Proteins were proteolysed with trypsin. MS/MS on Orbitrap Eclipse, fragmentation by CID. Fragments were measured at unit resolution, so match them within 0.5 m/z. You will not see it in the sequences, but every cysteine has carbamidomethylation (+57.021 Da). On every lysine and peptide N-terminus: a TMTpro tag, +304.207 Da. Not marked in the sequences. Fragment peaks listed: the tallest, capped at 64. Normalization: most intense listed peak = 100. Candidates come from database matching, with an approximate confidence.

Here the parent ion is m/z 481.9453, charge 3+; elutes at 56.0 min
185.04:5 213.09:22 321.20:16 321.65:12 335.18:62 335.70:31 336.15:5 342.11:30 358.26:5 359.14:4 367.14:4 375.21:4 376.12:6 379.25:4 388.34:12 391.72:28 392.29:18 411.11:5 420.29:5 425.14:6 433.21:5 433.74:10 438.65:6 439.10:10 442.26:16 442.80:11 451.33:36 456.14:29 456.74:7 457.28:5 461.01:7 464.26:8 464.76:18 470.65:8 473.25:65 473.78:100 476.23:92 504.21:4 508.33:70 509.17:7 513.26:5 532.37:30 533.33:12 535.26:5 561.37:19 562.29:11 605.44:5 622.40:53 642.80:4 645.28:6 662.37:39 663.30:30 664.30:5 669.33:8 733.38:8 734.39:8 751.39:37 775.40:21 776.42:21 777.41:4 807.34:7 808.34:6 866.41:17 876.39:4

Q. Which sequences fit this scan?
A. NLHLTGELSR (99%)

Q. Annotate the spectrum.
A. b3 2+ = 335.18; y3-NH3 = 358.26; y3 = 375.21; y7 2+ = 388.34; b4 2+ = 391.72; b5 2+ = 442.26; y8 2+ = 456.74; b6 2+ = 470.65; precursor-H2O 3+ = 476.23; y9 2+ = 513.26; b2 = 532.37; b2 iso1 = 533.33; b7 2+ = 535.26; y5 = 561.37; y6 = 662.37; b3 = 669.33; y7 = 775.40